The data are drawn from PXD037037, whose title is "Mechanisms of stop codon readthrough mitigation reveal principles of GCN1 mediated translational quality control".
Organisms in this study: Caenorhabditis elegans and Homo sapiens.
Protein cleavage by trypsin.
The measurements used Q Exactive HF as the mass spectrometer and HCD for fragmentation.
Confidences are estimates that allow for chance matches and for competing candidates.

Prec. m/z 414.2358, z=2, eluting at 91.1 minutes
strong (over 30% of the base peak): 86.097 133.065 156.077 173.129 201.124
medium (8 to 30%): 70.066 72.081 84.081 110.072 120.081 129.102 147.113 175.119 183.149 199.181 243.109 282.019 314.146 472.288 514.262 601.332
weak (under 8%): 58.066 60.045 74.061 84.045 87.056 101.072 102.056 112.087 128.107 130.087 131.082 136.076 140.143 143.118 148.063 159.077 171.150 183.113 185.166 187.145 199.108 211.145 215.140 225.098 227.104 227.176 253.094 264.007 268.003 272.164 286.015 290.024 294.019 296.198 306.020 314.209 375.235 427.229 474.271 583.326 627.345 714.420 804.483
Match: SLLSLASH 99%
Precursor mass error: +2.6 ppm
Backbone bonds with an ion: 6 of 7
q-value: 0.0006
Ion assignments: a_1 at 60.045, immonium L/I at 86.097, immonium H at 110.072, int(AS-CO) at 131.082, y_1 at 156.077, int(AS) at 159.077, a_2 at 173.129, b_2-H2O at 183.113, int(LL-CO) at 199.181, b_2 at 201.124, y_2-H2O at 225.098, int(LL) at 227.176, y_2 at 243.109, b_3-H2O at 296.198, y_3 at 314.146, b_3 at 314.209, y_4 at 427.229, y_5 at 514.262, y_6 at 627.345